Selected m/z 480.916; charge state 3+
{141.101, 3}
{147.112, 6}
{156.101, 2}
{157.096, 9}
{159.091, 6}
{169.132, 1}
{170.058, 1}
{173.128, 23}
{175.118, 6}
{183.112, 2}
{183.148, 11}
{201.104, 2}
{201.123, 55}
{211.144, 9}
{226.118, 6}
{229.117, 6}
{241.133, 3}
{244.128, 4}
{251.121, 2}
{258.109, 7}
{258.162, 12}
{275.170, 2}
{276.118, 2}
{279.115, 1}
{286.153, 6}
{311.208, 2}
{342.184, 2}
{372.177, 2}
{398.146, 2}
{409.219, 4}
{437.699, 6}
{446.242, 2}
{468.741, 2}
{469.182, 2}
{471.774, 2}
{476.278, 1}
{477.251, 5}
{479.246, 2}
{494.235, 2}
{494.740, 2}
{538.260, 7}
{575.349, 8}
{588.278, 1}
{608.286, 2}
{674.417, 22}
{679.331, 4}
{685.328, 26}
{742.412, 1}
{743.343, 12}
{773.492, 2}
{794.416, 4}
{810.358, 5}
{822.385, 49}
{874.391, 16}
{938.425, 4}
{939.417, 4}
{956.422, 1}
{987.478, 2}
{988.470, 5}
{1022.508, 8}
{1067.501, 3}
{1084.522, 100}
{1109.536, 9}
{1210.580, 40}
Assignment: GVSIPLMHEAMQK
Confidence in the match: confident, 99%
Molecular formula: C62H105N17O18S2; Intensity explained: 34%; Backbone bonds with an ion: 9 of 12; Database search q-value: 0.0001; Source protein: GRB10-interacting GYF protein 2 (GIGYF2, Q6Y7W6); Order not shown by the fragments: G1-V2, H8-E9, A10-M11
Fragment assignments:
147.11,y1
275.17,y2
477.25,y4
743.34,y6
372.18,y6^2
874.39,y7
437.70,y7^2
987.48,y8
494.24,y8^2
1084.52,y9
157.10,b2
244.13,b3
588.28,y5-H2O
1067.50,y9-NH3
226.12,b3-H2O
409.22,b8-H2O^2
342.18,int(PLM)
398.15,int(MHE)
469.18,int(MHEA)
608.29,int(PLMHE)
494.74,y8^2 iso1

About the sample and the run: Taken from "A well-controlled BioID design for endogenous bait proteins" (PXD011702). Sampled organism(s): Homo sapiens. Conditions of this sample: strain: HCT116; material: cells; treatment: doxorubicin and biotin; dose: doxorubicin 1 µM; biotin 50 µM; time: 24 h; medium: McCoy's 5A with dialyzed FBS; extract: streptavidin enrichment of biotinylated proteins. Protease for the digest: trypsin. Mass spectrometer used: Q Exactive. The peak lists were processed by MaxQuant, which moves fragments of known charge to their 1+ m/z.